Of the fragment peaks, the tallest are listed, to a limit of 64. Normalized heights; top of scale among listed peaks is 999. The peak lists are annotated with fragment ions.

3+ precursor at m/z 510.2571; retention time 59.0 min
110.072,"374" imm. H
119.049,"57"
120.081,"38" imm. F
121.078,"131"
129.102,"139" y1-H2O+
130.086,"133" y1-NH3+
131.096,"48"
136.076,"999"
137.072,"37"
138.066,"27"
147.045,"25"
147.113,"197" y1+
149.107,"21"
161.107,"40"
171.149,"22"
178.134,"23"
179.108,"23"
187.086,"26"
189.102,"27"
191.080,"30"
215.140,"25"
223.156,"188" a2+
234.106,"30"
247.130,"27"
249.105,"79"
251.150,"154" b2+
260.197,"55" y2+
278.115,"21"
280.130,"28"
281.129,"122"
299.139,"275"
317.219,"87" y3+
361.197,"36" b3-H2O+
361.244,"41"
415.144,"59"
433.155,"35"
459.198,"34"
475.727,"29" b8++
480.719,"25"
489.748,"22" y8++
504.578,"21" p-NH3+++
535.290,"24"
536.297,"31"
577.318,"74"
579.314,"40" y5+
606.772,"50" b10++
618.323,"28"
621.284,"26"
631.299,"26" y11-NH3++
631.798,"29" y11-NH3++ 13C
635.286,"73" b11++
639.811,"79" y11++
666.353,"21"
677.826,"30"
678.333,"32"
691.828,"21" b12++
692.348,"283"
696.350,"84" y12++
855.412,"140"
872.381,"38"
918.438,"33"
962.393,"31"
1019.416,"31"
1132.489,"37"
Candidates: {"HLQGDRQDFDGLK": "99%"}
Elemental formula: C65H101N21O22 | Monoisotopic mass: 1527.7430 Da | Intensity explained: 37% | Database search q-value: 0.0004 | Protein match: NAD-dependent epimerase/dehydratase domain-containing protein (LOC112275182, A9SEW4) | Precursor neutral mass: 1527.749 Da

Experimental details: Biological source: Physcomitrium patens. The study asks how loss of the plastid/mitochondrial glutathione reductase GR1 affects the moss proteome and redox balance. Wild-type background (redox sensor line) and gr1 knockout protonema were metabolically labelled with 15N and mixed, under low light or after 1 h of high light, with one label swap per light condition. Experimental condition: material: protonema; treatment: low light; mixed genotypes: wild type background (plastid roGFP2 sensor line) and gr1 knockout. Peptides were produced with trypsin as the protease. Fragmentation was carried out by HCD, with Q Exactive as the instrument.